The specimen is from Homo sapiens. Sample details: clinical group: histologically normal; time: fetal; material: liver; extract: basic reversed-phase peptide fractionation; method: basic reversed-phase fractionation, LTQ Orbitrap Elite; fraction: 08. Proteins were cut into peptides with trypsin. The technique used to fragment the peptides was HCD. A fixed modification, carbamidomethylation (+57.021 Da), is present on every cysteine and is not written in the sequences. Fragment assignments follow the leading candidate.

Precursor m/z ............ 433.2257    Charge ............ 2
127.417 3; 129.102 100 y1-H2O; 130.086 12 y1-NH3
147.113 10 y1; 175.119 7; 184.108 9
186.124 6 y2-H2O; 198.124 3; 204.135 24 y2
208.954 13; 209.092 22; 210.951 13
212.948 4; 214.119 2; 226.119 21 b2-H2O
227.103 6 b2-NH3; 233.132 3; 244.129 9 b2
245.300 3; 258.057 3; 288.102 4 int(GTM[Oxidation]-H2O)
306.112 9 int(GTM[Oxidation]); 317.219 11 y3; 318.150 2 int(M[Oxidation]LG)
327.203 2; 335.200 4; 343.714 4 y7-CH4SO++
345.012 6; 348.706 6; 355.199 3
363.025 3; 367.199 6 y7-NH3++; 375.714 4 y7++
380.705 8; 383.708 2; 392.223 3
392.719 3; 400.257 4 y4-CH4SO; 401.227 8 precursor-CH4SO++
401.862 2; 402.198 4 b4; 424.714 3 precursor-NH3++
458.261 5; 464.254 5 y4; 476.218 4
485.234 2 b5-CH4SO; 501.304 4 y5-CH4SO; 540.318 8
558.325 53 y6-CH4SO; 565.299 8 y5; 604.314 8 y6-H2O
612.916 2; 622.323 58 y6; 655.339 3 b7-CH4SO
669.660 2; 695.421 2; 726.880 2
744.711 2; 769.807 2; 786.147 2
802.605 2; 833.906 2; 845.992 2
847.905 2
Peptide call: DKGTM[Oxidation]LGK
How sure: 99%
Modified residues: oxidation on M5 | Elemental formula: C35H64N10O13S | Theoretical neutral mass: 864.4375 Da | Precursor mass error: -0.8 ppm | Organism: Homo sapiens | Neutral mass: 864.437 Da | Stretches of unproven order: none